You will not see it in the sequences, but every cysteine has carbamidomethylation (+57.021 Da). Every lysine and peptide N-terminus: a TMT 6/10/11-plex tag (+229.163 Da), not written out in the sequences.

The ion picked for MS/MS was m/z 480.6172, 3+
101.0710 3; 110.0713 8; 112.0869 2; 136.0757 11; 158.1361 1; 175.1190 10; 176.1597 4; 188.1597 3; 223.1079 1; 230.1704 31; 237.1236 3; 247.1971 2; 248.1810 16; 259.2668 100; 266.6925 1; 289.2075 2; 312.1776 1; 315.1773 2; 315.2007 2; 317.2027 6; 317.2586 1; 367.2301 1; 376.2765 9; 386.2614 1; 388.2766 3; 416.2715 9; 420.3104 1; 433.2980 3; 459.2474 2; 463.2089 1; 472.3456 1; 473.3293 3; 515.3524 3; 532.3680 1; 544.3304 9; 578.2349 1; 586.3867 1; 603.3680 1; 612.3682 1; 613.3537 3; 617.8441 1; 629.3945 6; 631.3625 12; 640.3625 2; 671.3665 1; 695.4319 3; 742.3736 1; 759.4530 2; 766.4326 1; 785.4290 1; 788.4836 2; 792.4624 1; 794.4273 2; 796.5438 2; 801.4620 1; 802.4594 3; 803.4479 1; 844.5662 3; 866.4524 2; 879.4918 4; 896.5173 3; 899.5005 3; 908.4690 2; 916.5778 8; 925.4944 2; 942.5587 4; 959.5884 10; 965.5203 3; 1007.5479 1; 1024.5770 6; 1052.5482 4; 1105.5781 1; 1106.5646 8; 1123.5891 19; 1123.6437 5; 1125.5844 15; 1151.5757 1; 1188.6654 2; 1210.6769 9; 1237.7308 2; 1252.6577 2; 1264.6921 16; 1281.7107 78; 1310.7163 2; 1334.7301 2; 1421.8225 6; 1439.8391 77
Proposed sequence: SVQSYNKR 99%
Modified residues: only the fixed ones; Intensity explained: 35%; Cleavages seen: 7 of 7; Protein: Coproporphyrin III ferrochelatase (cpfC, P32396); Location: 121-128; Taxon: Bacillus subtilis; Peptide ends: one end was not made by the enzyme; Order not fixed by the main ion series: none
Fragment annotation: {"y1": 175.1190, "y2^2": 266.6925, "y5": 896.5173, "y6": 1024.5770, "y7": 1123.6437, "b1": 317.2027, "b2": 416.2715, "b3": 544.3304, "b4": 631.3625, "b5": 794.4273, "b6": 908.4690, "y2-NH3": 515.3524, "y3-NH3": 629.3945, "y3-NH3^2": 315.2007, "y4-NH3": 792.4624, "y5-NH3": 879.4918, "y6-NH3": 1007.5479, "b4-H2O": 613.3537, "a1": 289.2075, "a2": 388.2766, "a4": 603.3680, "a5": 766.4326, "parent": 1439.8391, "imm. Q": 101.0710, "imm. R-NH3": 112.0869, "imm. Y": 136.0757, "tag ion": 230.1704}

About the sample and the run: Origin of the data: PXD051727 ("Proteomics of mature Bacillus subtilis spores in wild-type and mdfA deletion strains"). Source species: Bacillus subtilis PY79. Recorded for this sample: strain: PY79; material: mature spores; extract: high pH reversed-phase peptide fraction; fraction: 5. Peptides were generated by digestion with trypsin. Which instrument? Orbitrap Fusion.